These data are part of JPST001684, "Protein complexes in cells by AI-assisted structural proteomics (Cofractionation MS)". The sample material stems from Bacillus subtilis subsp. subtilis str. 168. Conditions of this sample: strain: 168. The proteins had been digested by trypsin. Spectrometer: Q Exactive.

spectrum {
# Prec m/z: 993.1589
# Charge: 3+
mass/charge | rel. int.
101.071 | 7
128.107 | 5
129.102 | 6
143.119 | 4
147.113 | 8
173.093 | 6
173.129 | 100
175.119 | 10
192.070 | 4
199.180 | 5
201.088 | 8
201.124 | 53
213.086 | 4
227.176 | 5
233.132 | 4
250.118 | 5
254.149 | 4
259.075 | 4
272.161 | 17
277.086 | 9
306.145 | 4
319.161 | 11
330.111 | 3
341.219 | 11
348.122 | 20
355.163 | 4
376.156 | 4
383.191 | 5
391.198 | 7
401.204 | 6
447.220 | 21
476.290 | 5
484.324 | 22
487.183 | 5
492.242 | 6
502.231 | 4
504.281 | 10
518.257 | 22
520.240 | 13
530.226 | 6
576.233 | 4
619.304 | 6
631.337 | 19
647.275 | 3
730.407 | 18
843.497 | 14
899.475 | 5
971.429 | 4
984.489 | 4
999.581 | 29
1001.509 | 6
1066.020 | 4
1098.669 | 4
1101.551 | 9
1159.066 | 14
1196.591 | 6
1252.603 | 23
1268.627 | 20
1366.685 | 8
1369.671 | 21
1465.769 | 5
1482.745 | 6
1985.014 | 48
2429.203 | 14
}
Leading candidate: TVAEM(+15.99)IDAFADARDDQNVGVIVLAGAGDK
Confidence: very high, 99%
PTMs: oxidation on M5
Formula: C126H205N35O46S
Theoretical neutral mass: 2976.4499 Da
Precursor mass error: +1.7 ppm
Matched intensity: 59%
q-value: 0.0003
From protein: 1,4-dihydroxy-2-naphthoyl-CoA synthase (menB, P23966)
Precursor neutral mass: 2976.455 Da
Order taken from the database: T1-V2, M5-I6, A8-D11, A12-V18, G19-V20, G25-A26, G27-D28
Fragment annotation:
| m/z | ion |
|---|---|
| 147.11 | y1 |
| 319.16 | y3 |
| 447.22 | y5 |
| 518.26 | y6 |
| 631.34 | y7 |
| 730.41 | y8 |
| 843.50 | y9 |
| 999.58 | y11 |
| 899.48 | y18 2+ |
| 1101.55 | y22 2+ |
| 1159.07 | y23 2+ |
| 201.12 | b2 |
| 272.16 | b3 |
| 401.20 | b4 |
| 129.10 | y1-H2O |
| 254.15 | b3-H2O |
| 383.19 | b4-H2O |
| 530.23 | b5-H2O |
| 173.13 | a2 |
| 173.09 | internal AE-CO |
| 201.09 | internal AE |
| 259.08 | internal EM(+15.99)-H2O |
| 277.09 | internal EM(+15.99) |
| 330.11 | internal AEM(+15.99)-H2O |
| 341.22 | internal VLAG |
| 348.12 | internal AEM(+15.99) |
| 376.16 | internal M(+15.99)ID |
| 101.07 | Q immonium |